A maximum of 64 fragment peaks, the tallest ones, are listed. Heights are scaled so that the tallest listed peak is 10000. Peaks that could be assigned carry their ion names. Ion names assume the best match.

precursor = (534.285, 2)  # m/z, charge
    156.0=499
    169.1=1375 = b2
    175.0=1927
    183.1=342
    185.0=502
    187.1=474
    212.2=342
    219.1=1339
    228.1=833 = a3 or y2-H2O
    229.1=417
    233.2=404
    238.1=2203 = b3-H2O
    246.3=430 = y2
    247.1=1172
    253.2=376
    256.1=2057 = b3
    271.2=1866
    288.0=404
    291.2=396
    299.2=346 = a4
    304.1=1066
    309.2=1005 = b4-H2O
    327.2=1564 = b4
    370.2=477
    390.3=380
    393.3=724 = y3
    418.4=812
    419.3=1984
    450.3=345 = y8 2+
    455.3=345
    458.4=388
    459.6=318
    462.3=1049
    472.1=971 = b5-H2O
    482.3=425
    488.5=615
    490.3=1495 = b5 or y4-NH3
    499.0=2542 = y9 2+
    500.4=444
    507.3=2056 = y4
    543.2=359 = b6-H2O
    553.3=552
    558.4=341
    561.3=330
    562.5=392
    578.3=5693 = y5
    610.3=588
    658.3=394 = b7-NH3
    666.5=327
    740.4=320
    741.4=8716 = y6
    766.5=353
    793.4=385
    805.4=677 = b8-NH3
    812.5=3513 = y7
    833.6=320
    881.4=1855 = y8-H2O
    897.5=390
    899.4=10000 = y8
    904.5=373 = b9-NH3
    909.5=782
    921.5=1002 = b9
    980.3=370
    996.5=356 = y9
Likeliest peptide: APSAYANFVK [99%]
Chemical formula: C50H74N12O14
Share of listed intensity explained: 68%

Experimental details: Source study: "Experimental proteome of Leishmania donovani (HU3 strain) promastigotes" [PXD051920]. The sample was obtained from Leishmania donovani. Experimental condition: strain: HU3; material: promastigote cells; time: mid-logarithmic growth phase; medium: RPMI with 10% fetal bovine serum and hemin. Digested with trypsin. Which instrument? LTQ Orbitrap Velos. Fragment m/z values are accurate only to about 0.5.